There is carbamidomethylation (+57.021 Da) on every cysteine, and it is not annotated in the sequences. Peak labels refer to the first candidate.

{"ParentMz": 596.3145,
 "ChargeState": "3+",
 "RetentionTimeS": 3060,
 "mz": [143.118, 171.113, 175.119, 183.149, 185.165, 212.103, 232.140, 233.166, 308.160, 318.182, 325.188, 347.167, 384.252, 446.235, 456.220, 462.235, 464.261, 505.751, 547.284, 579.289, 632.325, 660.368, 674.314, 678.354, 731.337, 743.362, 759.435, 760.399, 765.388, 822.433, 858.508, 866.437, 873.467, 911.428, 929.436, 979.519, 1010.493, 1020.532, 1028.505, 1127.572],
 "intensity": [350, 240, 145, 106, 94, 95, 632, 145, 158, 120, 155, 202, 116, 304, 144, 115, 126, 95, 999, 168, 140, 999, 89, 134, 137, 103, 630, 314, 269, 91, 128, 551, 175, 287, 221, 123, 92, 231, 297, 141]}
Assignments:
y1: 175.119
y2: 232.140
y3: 347.167
y4: 446.235
y5: 547.284
y6: 660.368
y7: 759.435
y8: 858.508
b4: 462.235
b6: 674.314
b7: 731.337
b9: 929.436
b10: 1028.505
b11: 1127.572
b9-H2O: 911.428
b9-H2O²⁺: 456.220
b10-H2O: 1010.493
b10-H2O²⁺: 505.751
Best hit: FKDAPDGPTVVLTVDGR [0.99]
Molecular formula: C79H127N21O26
Calculated monoisotopic mass: 1785.9261 Da
Precursor error: -2.5 ppm
Bonds covered: 11 of 16
From protein: Coagulation factor XII (F12, Q80YC5)

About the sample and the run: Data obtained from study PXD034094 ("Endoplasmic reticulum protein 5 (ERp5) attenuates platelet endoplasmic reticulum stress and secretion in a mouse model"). The sample comes from Mus musculus. Sample details: genotype: wild type; material: platelet releasate; treatment: thrombin 0.5 U/ml; time: 5 min; sex: male. Proteins were proteolysed with trypsin. Acquisition details: instrument Q Exactive HF, fragmentation HCD.